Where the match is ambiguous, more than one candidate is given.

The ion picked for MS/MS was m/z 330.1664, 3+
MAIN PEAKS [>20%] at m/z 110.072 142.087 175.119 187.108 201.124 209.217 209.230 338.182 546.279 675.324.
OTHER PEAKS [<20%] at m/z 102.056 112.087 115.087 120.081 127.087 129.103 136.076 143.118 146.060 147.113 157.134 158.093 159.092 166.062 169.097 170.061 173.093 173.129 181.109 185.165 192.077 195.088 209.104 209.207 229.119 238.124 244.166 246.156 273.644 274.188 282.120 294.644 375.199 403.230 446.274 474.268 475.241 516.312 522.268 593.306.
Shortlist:
1) DVVEAHYR (98%)
Molecular formula: C43H65N13O14
Error: -0.0 ppm
Share of listed intensity explained: 54%
Backbone bonds with an ion: 5 of 7
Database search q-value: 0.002
Order not fixed by the main ion series: D1-V3
Peak assignments: 102.056 [imm. E]; 110.072 [imm. H]; 112.087 [imm. R-NH3]; 136.076 [imm. Y]; 158.093 [y1-NH3]; 175.119 [y1]; 181.109 [int(AH-CO)]; 187.108 [a2]; 201.124 [int(VE-CO)]; 209.104 [int(AH)]; 229.119 [int(VE)]; 238.124 [y3 2+]; 273.644 [y4 2+]; 338.182 [y2]; 475.241 [y3]; 546.279 [y4]; 675.324 [y5]

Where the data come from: Origin (species): Macrostomum lignano. Experimental condition: strain: DV1; material: tail tissue; extract: deglycosylated. Digestion enzyme: trypsin. Setup: Q Exactive, HCD.